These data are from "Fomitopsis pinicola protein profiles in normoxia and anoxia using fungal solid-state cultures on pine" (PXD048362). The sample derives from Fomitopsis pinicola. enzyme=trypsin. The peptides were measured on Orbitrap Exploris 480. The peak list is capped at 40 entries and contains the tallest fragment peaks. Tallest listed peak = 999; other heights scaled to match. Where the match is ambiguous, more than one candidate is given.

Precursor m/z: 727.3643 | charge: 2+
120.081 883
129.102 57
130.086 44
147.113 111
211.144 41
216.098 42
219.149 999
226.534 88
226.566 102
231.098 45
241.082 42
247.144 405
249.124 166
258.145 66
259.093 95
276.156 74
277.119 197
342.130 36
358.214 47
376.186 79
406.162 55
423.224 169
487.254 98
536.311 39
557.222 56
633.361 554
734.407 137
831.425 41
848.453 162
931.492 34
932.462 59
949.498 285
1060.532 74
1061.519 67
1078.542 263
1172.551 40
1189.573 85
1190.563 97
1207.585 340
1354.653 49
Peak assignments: a2 (219.149) | immonium F (120.081) | y5 (633.361) | b2 (247.144) | y10 (1207.585) | y8 (949.498) | y9 (1078.542) | internal FE (277.119) | y3 (423.224) | internal FE-CO (249.124) | y7 (848.453) | y6 (734.407) | y1 (147.113) | internal PLFE (487.254) | y10-NH3 (1190.563) | internal EE (259.093) | y10-H2O (1189.573) | b3 (376.186) | y9-H2O (1060.532) | y2 (276.156) | y9-NH3 (1061.519) | y2-H2O (258.145) | y1-H2O (129.102) | internal FEE (406.162) | y11 (1354.653) | internal PLF (358.214) | internal ET (231.098) | y1-NH3 (130.086) | internal TN (216.098) | internal EE-H2O (241.082) | y7-NH3 (831.425) | internal PL (211.144) | y4 (536.311) | y8-H2O (931.492)
Best hit: VFEETNTPLFEK (secure, 99%)
Matched intensity: 94%
Bond coverage: 11 of 11
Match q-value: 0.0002
Residues the ladder does not order: none